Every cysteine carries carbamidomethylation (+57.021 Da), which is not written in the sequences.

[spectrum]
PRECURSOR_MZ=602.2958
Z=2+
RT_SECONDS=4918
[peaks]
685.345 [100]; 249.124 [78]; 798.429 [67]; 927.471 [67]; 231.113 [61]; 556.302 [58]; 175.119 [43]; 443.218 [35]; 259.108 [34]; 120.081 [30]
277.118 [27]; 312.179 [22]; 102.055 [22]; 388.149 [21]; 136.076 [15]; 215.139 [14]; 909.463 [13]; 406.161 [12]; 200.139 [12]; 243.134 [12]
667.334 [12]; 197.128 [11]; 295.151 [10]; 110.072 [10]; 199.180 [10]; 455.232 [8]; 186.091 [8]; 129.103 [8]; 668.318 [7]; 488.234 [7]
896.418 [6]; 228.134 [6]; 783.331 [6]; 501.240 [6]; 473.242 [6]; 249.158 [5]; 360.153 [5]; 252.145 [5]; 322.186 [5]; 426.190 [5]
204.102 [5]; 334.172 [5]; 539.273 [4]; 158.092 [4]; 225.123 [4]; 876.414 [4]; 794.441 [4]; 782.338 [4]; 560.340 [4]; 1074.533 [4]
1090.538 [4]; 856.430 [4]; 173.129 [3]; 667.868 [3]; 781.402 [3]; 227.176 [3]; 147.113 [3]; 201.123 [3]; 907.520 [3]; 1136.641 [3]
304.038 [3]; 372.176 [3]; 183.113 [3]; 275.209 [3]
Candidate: EFEIELMHR - confident, 99%
Modifications: none; Chemical formula: C53H82N14O16S; Precursor mass error: +1.4 ppm; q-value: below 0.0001; Organism: Helicobacter cinaedi; Residues the ladder does not order: none
What each peak is:
y5	685.345
a2	249.124
y6	798.429
y7	927.471
y4	556.302
y1	175.119
y3	443.218
b2-H2O	259.108
imm F	120.081
b2	277.118
y2	312.179
a1	102.055
b3-H2O	388.149
internal-EI-CO	215.139
y7-H2O	909.463
b3	406.161
internal-EI	243.134
y5-H2O	667.334
y2-NH3	295.151
imm H	110.072
y7-H2O 2+	455.232
y5-NH3	668.318
b4-H2O	501.240
y3-NH3	426.190
y5-H2O 2+	334.172
y4-NH3	539.273
y1-NH3	158.092
internal-EI-H2O	225.123
y8	1074.533
y6-NH3	781.402
internal-EIE	372.176

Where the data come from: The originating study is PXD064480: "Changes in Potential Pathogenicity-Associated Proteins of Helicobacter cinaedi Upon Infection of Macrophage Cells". Derived from Helicobacter cinaedi CCUG 18818 = ATCC BAA-847. Conditions of this sample: strain: ATCC BAA-847. Digested with trypsin. The instrument used was Q Exactive HF.